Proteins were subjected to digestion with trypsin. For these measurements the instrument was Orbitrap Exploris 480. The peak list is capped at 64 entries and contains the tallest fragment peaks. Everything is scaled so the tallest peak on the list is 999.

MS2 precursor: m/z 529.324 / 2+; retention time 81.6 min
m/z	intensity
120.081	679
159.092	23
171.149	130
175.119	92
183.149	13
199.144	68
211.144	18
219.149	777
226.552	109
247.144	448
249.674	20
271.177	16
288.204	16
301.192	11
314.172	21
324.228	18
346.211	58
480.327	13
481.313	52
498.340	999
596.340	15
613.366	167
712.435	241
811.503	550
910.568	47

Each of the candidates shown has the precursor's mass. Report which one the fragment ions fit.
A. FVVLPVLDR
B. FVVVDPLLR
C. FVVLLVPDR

Option: B; peptide: FVVVDPLLR. Matched b and y ions by option: 6 for A, 10 for B and 6 for C.

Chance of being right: 0.99
Matched peaks:
120.08  imm F
171.15  int. VV-CO
175.12  y1
183.15  int. PL-CO
199.14  int. VV
211.14  int. PL
219.15  a2
247.14  b2
249.67  y4++
271.18  y2-NH3
288.20  y2
314.17  int. VVD
324.23  int. PLL
346.21  b3
480.33  y4-H2O
481.31  y4-NH3
498.34  y4
596.34  y5-NH3
613.37  y5
712.44  y6
811.50  y7
910.57  y8